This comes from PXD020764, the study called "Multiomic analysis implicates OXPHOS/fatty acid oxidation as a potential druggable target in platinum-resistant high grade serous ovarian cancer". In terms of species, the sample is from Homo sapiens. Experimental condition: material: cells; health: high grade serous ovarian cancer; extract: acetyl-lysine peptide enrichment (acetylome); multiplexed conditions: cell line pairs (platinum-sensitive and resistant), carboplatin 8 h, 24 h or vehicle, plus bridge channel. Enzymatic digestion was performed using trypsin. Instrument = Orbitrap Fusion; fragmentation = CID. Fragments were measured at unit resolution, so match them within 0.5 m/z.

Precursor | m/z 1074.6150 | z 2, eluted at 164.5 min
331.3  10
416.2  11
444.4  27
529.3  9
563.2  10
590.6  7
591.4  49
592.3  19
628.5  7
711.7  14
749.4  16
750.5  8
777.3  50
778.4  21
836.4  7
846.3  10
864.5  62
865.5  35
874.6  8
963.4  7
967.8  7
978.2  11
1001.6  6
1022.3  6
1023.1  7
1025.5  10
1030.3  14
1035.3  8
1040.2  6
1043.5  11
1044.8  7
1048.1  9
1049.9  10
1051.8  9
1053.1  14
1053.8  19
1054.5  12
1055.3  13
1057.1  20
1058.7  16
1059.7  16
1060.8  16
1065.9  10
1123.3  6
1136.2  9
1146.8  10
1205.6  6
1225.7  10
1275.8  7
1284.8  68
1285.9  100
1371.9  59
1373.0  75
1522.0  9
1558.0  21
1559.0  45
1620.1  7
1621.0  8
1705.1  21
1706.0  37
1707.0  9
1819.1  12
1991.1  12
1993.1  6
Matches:
1. (+229.16)-TIFWSPQGQFVVLAGLR - 0.99
Calculated mass: 2147.2094 Da
Explained intensity: 48%
Bond coverage: 11 of 16
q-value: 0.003
Protein: Eukaryotic translation initiation factor 3 subunit B (EIF3B, P55884)
Location: 613-629
Taxon: Homo sapiens
Residues whose order the peaks leave open: P6-Q7, F10-V11, A14-R17
Labelled peaks: 331.3 b1, 416.2 y4, 444.4 b2, 529.3 y5, 563.2 a3, 591.4 b3, 592.3 b3 13C, 628.5 y6, 749.4 a4, 777.3 b4, 778.4 b4 13C, 836.4 a5, 846.3 b5-H2O, 864.5 b5, 865.5 b5 13C, 874.6 y8, 1059.7 y10, 1065.9 parent-H2O++, 1146.8 b8, 1284.8 y12, 1371.9 y13, 1558.0 y14, 1620.1 b12, 1621.0 b12 13C, 1705.1 y15